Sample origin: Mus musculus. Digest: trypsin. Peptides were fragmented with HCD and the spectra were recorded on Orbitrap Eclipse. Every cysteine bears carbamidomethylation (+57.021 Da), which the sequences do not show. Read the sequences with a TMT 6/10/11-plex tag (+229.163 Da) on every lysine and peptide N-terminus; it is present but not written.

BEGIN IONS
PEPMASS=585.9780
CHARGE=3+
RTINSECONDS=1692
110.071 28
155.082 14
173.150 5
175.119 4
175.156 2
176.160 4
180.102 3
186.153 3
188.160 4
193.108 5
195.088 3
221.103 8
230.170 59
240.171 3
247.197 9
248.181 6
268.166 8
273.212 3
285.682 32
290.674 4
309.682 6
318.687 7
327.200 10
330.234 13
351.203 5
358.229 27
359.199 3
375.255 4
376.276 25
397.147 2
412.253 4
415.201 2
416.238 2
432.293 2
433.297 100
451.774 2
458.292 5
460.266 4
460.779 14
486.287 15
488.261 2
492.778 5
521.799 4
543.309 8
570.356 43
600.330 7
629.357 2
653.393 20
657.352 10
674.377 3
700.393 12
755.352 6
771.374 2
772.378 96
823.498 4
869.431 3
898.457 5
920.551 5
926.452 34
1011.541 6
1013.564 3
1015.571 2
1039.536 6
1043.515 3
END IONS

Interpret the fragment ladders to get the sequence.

The 3+ precursor at m/z 585.9780 corresponds to a neutral mass of 1754.912 Da.

Series: y; read from: C-terminus; start: water plus a proton (19.018):
y1 376.276: +357.258 = K(+229.16)
y2 433.297: +57.021 = G
y3 570.356: +137.059 = H
Last y -> MH+ (whole peptide): 1185.56 = residues not identified by this step

b ions read from the N-terminal end; the starting point is a proton (1.007):
b1 358.229: +357.222 = Q with the terminal +229.16
b2 486.287: +128.058 = Q
b3 543.309: +57.022 = G
b4 600.330: +57.021 = G
b5 657.352: +57.022 = G
b6 772.378: +115.026 = D
b7 869.431: +97.053 = P
b8 926.452: +57.021 = G
b9 1039.536: +113.084 = L/I

b 1039.536 plus y 570.356 differs from the neutral mass plus two protons by 147.03 = M(+15.99)

This spectrum was matched to QQGGGDPGLM[Oxidation]HGK, which has a computed mass of 1754.914 Da. Telling L from I takes more than these masses.

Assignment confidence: high, 99%
What each peak is: 110.071 [H immonium] | 155.082 [int. PG] | 195.088 [int. HG] | 230.170 [tag ion] | 268.166 [int. PGL] | 285.682 [y3^2] | 327.200 [y4-CH4SO^2] | 330.234 [a1] | 358.229 [b1] | 359.199 [y4^2] | 376.276 [y1] | 415.201 [int. PGLM[Oxidation]] | 433.297 [y2] | 458.292 [a2] | 460.779 [y7-CH4SO^2] | 486.287 [b2] | 492.778 [y7^2] | 543.309 [b3] | 570.356 [y3] | 600.330 [b4] | 629.357 [a5] | 653.393 [y4-CH4SO] | 657.352 [b5] | 755.352 [b6-NH3] | 772.378 [b6] | 823.498 [y6-CH4SO] | 869.431 [b7] | 898.457 [a8] | 920.551 [y7-CH4SO] | 926.452 [b8] | 1011.541 [a9] | 1039.536 [b9]